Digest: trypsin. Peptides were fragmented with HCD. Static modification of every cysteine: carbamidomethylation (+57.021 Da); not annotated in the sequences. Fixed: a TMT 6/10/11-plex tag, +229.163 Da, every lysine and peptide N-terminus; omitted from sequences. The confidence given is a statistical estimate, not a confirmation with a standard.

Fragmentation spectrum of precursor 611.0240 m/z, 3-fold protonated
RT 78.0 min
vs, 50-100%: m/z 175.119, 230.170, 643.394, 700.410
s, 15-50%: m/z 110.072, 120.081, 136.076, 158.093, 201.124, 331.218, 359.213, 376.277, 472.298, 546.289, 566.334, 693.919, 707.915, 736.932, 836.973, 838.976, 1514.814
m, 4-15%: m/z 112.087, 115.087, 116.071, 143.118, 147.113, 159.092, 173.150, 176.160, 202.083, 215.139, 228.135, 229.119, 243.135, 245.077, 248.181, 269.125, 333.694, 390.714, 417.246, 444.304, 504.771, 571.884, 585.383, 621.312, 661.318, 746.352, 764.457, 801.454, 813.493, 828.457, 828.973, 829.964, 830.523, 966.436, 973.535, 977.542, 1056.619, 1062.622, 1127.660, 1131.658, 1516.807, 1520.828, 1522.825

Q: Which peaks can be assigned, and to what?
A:
| m/z | ion |
|---|---|
| 175.12 | y1 +R |
| 417.25 | y3 +LE |
| 546.29 | y4 +E |
| 661.32 | y5 +D |
| 1131.66 | y7 +LK |
| 566.33 | y7²⁺ |
| 736.93 | y10²⁺ +LLD |
| 359.21 | b1 +E |
| 472.30 | b2 +L |
| 585.38 | b3 +L |
| 700.41 | b4 +D |
| 813.49 | b5 +L |
| 643.39 | b7²⁺ +KD |
| 707.92 | b8²⁺ +E |
| 764.46 | b9²⁺ +L |
| 828.97 | b10²⁺ +E |
| 158.09 | y1-NH3 |
| 331.22 | a1 |
| 444.30 | a2 |
| 201.12 | internal LD-CO |
| 215.14 | internal EL-CO |
| 229.12 | internal LD |
| 243.14 | internal EL |
| 245.08 | internal DE |
| 112.09 | immonium R-NH3 |
| 230.17 | tag ion |

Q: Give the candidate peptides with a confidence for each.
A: ELLDLKDELER
Probability: 99%
Other candidates: nothing close

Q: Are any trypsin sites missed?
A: 1 altogether: after K6.

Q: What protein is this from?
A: Mitochondrial ribosomal protein L48, isoform A (mRpL48, Q9VQ35), residues 161 to 171.

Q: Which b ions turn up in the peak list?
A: b1, b2, b3, b4, b5, b7, b8, b9 and b10.